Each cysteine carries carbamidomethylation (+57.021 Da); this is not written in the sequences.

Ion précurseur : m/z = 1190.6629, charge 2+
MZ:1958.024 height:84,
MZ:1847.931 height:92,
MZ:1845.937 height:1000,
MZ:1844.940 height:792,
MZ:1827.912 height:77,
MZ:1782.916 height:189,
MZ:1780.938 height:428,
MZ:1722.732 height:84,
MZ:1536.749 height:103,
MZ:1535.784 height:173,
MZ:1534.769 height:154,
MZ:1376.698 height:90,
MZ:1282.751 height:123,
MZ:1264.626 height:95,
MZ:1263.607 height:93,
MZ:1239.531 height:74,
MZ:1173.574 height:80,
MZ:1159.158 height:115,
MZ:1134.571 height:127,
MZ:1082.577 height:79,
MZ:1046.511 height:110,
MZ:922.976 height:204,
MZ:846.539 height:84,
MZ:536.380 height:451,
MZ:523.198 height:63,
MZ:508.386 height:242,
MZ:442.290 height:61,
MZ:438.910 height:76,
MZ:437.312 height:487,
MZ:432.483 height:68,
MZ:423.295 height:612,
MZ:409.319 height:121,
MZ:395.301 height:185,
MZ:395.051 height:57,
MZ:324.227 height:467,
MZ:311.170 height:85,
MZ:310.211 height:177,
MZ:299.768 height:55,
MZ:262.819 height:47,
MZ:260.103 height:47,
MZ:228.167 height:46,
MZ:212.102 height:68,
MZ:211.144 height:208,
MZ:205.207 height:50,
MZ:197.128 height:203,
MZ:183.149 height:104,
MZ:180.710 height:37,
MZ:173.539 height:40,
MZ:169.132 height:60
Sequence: VPLLLPNVSALESQIEM[+15.9949]GNIVK - probable, 90%
Mods: oxidation on M17; Bonds covered: 8 of 21; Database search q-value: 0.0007; Source protein: Reticulon-4 (Rtn4, Q99P72); Position in protein: 918-939; Species: Mus musculus; Observed mass: 2379.311 Da; Residues the ladder does not order: V1-P2, P6-V8, S9-A10, S13-K22
What each peak is: 169.132 is a2, 197.128 is b2, 310.211 is b3, 311.170 is int. PNV, 324.227 is int. PLL, 395.301 is a4, 423.295 is b4, 437.312 is int. PLLL, 508.386 is a5, 536.380 is b5, 846.539 is b8, 922.976 is y17(2+), 1134.571 is y10, 1263.607 is y11, 1376.698 is y12, 1534.769 is y14, 1535.784 is y14 13C, 1780.938 is y17-64, 1827.912 is y17-17, 1844.940 is y17, 1845.937 is y17 13C, 1958.024 is y18

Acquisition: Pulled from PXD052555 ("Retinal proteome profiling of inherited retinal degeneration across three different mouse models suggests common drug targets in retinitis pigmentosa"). Taxon: Mus musculus. Digest: trypsin. Instrument: Q Exactive; fragmentation: HCD.